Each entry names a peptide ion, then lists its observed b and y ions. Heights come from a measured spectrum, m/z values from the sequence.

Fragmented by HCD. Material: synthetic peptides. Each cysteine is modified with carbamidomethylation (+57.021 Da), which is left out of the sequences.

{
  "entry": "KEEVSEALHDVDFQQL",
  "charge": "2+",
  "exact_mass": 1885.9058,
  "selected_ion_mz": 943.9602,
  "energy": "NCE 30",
  "peakList": [[814.384,100,"b14++"],[676.820,88,"b12++"],[878.413,77,"b15++"],[260.160,49,"y2"],[886.452,47,"b8"],[750.354,43,"b13++"],[569.772,38,"b10++"],[1023.511,35,"b9"],[773.368,29,"b7"],[1237.606,29,"b11"],[486.256,28,"b4"],[1001.469,28,"y8"],[1138.537,26,"b10"],[1352.633,26,"b12"],[619.307,21,"b11++"],[750.870,20,"y13++"],[387.187,16,"b3"],[702.330,16,"b6"],[388.219,15,"y3"],[258.145,14,"b2"],[864.410,11,"y7"],[1114.553,9,"y9"],[1499.701,9,"b13"],[1401.664,8,"y12"],[512.259,7,"b9++"],[573.288,7,"b5"],[535.287,6,"y4"],[132.102,5,"y1"],[1500.733,5,"y13"],[501.238,4,"y8++"],[650.314,3,"y5"],[701.336,3,"y12++"],[749.383,3,"y6"],[1314.632,3,"y11"],[1627.760,3,"b14"]]
}

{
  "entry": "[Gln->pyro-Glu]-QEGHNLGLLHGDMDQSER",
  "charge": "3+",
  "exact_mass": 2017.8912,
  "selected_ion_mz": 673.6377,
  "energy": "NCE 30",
  "peakList": [[937.368,100,"y8"],[537.717,82,"y9++"],[832.395,53,"b8"],[719.311,35,"b7"],[945.479,35,"b9"],[549.205,32,"b5"],[792.875,30,"y14++"],[1074.427,30,"y9"],[519.252,29,"y4"],[175.119,27,"y1"],[679.312,27,"y12++"],[662.289,26,"b6"],[435.162,22,"b4"],[880.346,22,"y7"],[765.320,21,"y6"],[627.797,19,"b12++"],[735.854,18,"y13++"],[541.773,15,"b10++"],[750.830,15,"b14++"],[594.259,14,"y10++"],[634.279,14,"y5"],[570.283,7,"b11++"],[241.082,4,"b2"],[391.194,4,"y3"]]
}

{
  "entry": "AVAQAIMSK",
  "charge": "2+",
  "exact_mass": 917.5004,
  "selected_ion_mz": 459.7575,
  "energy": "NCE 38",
  "peakList": [[365.185,100,"y3"],[171.113,90,"b2"],[234.145,89,"y2"],[147.113,88,"y1"],[549.307,49,"y5"],[748.402,47,"y7"],[478.269,31,"y4"],[242.150,18,"b3"],[677.365,16,"y6"],[370.208,5,"b4"]]
}

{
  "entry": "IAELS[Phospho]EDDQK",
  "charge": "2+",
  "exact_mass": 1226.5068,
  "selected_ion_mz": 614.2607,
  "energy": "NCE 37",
  "peakList": [[185.128,100,"b2"],[147.113,72,"y1"],[275.171,41,"y2"],[390.198,28,"y3"],[505.225,27,"y4"],[314.171,23,"b3"],[634.268,13,"y5"]]
}

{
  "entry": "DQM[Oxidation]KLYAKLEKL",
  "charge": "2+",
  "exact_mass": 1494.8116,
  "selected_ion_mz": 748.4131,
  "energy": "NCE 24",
  "peakList": [[682.866,100,"b11++"],[690.900,34,"y11++"],[260.197,28,"y2"],[626.870,16,"y10++"],[864.519,16,"y7"],[977.603,15,"y8"],[244.093,14,"b2"],[632.307,14,"b5"],[701.456,11,"y6"],[618.818,10,"b10++"],[1236.629,10,"b10"],[389.239,9,"y3"],[391.128,9,"b3"],[502.324,9,"y4"],[795.371,8,"b6"],[1105.698,7,"y9"],[630.419,6,"y5"],[866.408,6,"b7"],[1107.587,6,"b9"],[994.503,5,"b8"],[519.223,4,"b4"],[554.297,3,"b9++"],[132.102,2,"y1"]]
}

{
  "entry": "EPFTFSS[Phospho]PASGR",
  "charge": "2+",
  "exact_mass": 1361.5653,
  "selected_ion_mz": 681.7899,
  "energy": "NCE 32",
  "peakList": [[487.262,100,"y5"],[741.293,40,"y7"],[888.361,32,"y8"],[989.409,19,"y9"],[175.119,16,"y1"],[319.172,15,"y3"],[654.261,13,"y6"],[232.140,10,"y2"],[227.103,9,"b2"],[1136.477,9,"y10"],[444.684,6,"y8++"],[374.171,4,"b3"],[390.210,4,"y4"],[475.219,3,"b4"],[495.208,3,"y9++"]]
}

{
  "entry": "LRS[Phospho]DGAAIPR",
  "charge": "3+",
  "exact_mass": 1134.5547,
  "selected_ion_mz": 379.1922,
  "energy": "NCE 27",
  "peakList": [[272.172,100,"y2"],[456.293,72,"y4"],[385.256,30,"y3"],[680.276,24,"b6"],[751.313,24,"b7"],[175.119,23,"y1"],[609.239,22,"b5"],[527.330,8,"y5"],[136.589,3,"y2++"],[511.743,3,"y9++"],[552.218,3,"b4"],[193.132,2,"y3++"],[270.192,2,"b2"],[276.613,1,"b4++"],[305.123,1,"b5++"]]
}

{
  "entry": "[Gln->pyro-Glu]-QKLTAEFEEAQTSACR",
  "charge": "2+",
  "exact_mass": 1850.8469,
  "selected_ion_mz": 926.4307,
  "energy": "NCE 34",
  "peakList": [[1198.516,100,"y10"],[1327.558,75,"y11"],[1051.447,66,"y9"],[922.405,55,"y8"],[1398.595,55,"y12"],[240.134,53,"b2"],[793.362,51,"y7"],[353.218,37,"b3"],[1499.643,36,"y13"],[594.266,33,"y5"],[722.325,27,"y6"],[175.119,24,"y1"],[454.266,22,"b4"],[493.219,17,"y4"],[525.303,15,"b5"],[801.414,11,"b7"],[654.346,10,"b6"],[406.187,8,"y3"],[1612.727,8,"y14"]]
}

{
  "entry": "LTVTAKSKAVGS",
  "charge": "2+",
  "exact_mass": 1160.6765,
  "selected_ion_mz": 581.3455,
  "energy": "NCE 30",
  "peakList": [[474.280,100,"y10++"],[215.139,74,"b2"],[848.484,71,"y9"],[524.803,61,"y11++"],[424.745,44,"y9++"],[747.436,41,"y8"],[676.399,39,"y7"],[947.552,37,"y10"],[548.304,29,"y6"],[500.314,28,"b10++"],[900.551,19,"b9"],[415.255,17,"b4"],[163.071,13,"y2"],[106.050,11,"y1"],[262.140,11,"y3"],[528.824,11,"b11++"],[450.779,10,"b9++"],[461.272,9,"y5"],[829.514,8,"b8"],[999.620,7,"b10"],[1048.600,5,"y11"],[333.177,4,"y4"],[374.222,4,"y8++"],[314.207,3,"b3"],[701.419,3,"b7"],[338.703,2,"y7++"],[614.387,2,"b6"]]
}

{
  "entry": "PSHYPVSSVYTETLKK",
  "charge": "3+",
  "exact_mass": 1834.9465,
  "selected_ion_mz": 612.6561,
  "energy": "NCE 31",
  "peakList": [[882.493,100,"y7"],[719.430,67,"y6"],[485.214,43,"b4"],[855.400,35,"b8"],[676.377,26,"y12++"],[618.382,21,"y5"],[441.750,20,"y7++"],[1155.626,19,"y10"],[147.113,17,"y1"],[681.336,17,"b6"],[954.468,17,"b9"],[489.340,16,"y4"],[768.367,16,"b7"],[275.208,15,"y2"],[341.171,15,"b6++"],[981.562,14,"y8"],[757.909,11,"y13++"],[384.687,10,"b7++"],[1068.594,10,"y9"],[291.637,7,"b5++"],[428.203,6,"b8++"],[322.151,5,"b3"],[534.800,5,"y9++"],[185.092,4,"b2"],[360.219,4,"y6++"],[388.292,4,"y3"],[578.316,4,"y10++"],[582.267,4,"b5"],[1351.747,4,"y12"]]
}

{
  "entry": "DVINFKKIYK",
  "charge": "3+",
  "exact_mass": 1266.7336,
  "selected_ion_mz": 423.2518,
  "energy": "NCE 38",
  "peakList": [[147.113,100,"y1"],[310.176,63,"y2"],[551.355,31,"y4"],[679.450,29,"y5"],[423.260,18,"y3"],[826.519,18,"y6"],[470.784,16,"y7++"],[940.561,16,"y7"],[215.103,13,"b2"],[413.763,11,"y6++"],[527.326,8,"y8++"]]
}

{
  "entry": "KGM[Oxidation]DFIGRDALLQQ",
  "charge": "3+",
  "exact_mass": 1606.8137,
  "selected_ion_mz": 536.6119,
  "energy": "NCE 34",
  "peakList": [[610.808,100,"b11++"],[147.076,68,"y1"],[667.350,43,"b12++"],[554.266,38,"b10++"],[731.380,15,"b13++"],[518.748,9,"b9++"],[448.186,6,"b4"],[275.135,5,"y2"],[1220.609,5,"b11"],[595.254,4,"b5"],[708.339,3,"b6"],[1333.693,3,"b12"],[186.124,2,"b2"],[1107.525,2,"b10"],[333.159,1,"b3"],[461.234,1,"b8++"]]
}

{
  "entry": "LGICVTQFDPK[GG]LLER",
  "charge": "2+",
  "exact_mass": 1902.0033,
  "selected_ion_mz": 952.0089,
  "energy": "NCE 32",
  "peakList": [[869.520,100,"y6"],[1360.722,40,"y10"],[1131.616,23,"y8"],[984.547,20,"y7"],[1259.674,15,"y9"],[444.228,10,"b4"],[1459.790,10,"y11"],[175.119,8,"y1"],[417.246,8,"y3"],[530.330,6,"y4"],[284.197,5,"b3"],[543.296,5,"b5"],[1619.821,4,"y12"],[171.113,3,"b2"],[304.162,3,"y2"]]
}

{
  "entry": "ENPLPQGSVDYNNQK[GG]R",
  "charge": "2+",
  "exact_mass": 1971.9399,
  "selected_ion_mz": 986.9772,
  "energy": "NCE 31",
  "peakList": [[760.366,100,"y12++"],[1519.725,78,"y12"],[244.093,54,"b2"],[341.146,29,"b3"],[936.465,22,"y6"],[1294.613,21,"y10"],[1051.492,16,"y7"],[865.434,15,"y14++"],[454.230,10,"b4"],[773.401,8,"y5"],[1237.592,7,"y9"],[1150.560,6,"y8"],[175.119,5,"y1"],[659.358,5,"y4"],[1422.672,5,"y11"],[816.908,4,"y13++"],[417.257,3,"y2"],[545.315,3,"y3"],[711.840,2,"y11++"],[922.463,2,"b9"],[1632.809,1,"y13"],[1729.862,1,"y14"]]
}